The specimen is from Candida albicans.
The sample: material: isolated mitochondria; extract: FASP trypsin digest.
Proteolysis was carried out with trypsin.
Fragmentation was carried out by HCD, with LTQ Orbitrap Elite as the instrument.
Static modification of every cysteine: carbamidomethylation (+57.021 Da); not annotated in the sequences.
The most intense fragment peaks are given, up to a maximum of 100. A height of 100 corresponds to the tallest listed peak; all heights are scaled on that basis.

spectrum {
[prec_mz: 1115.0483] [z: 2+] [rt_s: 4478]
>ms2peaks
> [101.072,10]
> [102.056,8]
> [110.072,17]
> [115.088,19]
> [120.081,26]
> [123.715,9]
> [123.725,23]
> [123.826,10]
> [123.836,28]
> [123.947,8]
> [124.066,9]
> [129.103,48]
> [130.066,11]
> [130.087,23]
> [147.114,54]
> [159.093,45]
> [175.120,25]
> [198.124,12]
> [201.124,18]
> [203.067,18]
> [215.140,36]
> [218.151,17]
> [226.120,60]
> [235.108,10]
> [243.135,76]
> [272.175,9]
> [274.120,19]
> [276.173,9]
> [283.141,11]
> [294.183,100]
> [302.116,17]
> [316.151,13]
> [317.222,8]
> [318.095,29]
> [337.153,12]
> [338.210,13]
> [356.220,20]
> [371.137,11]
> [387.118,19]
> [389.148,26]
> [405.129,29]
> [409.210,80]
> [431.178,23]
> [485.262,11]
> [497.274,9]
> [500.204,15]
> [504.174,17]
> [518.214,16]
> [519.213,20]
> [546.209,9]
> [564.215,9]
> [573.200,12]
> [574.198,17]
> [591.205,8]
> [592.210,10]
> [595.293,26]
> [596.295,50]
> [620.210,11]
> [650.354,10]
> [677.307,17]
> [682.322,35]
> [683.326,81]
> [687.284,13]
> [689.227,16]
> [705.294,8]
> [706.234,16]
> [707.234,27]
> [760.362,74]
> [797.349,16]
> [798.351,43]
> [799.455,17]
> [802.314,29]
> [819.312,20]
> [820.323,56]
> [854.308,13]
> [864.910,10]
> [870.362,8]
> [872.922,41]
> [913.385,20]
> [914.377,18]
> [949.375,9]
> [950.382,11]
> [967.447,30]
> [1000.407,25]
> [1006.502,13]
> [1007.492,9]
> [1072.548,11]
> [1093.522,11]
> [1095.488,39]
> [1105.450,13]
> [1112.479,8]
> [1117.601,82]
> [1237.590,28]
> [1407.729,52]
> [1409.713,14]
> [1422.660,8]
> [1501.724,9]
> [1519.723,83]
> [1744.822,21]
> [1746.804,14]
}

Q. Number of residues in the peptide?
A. The peptide has 23 residues.

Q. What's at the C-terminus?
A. K, lysine.

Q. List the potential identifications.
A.
- ELLEPQPGQGSSGGGGQGFEVAK: very strong

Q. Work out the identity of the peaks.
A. 147.114 y1; 218.151 y2; 317.222 y3; 650.354 y6; 1006.502 y11; 1093.522 y12; 1237.590 y14; 683.326 y15(2+); 1422.660 y16; 1519.723 y17; 760.362 y17(2+); 1744.822 y19; 872.922 y19(2+); 243.135 b2; 356.220 b3; 485.262 b4; 129.103 y1-18; 130.087 y1-17; 201.124 y2-17; 1501.724 y17-18; 338.210 b3-18; 102.056 a1; 215.140 a2; 283.141 QPG internal; 101.072 immonium Q; 120.081 immonium F

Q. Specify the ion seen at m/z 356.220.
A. m/z: 356.220 | Ion: b3 | Description: the first 3 residues (ELL), charge 1+